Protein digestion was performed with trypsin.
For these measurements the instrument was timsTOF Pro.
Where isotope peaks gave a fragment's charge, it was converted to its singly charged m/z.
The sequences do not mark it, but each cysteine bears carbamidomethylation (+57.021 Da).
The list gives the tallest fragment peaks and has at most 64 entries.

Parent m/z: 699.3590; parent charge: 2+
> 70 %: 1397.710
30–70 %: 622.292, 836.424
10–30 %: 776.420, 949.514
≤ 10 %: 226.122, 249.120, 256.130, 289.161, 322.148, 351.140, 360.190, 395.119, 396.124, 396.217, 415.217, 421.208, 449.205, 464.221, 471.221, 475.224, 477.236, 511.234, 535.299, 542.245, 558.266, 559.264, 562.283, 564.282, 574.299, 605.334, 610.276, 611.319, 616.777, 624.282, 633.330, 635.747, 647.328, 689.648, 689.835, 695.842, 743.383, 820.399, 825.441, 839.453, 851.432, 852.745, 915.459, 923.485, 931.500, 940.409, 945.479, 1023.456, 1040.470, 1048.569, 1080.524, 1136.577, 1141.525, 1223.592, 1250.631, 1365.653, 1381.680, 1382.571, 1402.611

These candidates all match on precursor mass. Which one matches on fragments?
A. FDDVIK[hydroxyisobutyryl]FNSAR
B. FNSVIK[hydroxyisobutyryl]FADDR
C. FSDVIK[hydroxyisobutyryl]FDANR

FSDVIK[hydroxyisobutyryl]FDANR, labeled C.

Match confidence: probable
Annotation: y(2) at 289.161, internal SDVI at 415.217, a(4) at 421.208, b(4) at 449.205, y(4) at 475.224, internal K[hydroxyisobutyryl]FD at 477.236, b(5) at 562.283, y(5) at 622.292, b(6) at 776.420, y(6) at 836.424, b(7) at 923.485, y(7)-H2O at 931.500, y(7) at 949.514, y(8) at 1048.569, b(10) at 1223.592, y(10) at 1250.631, p at 1397.710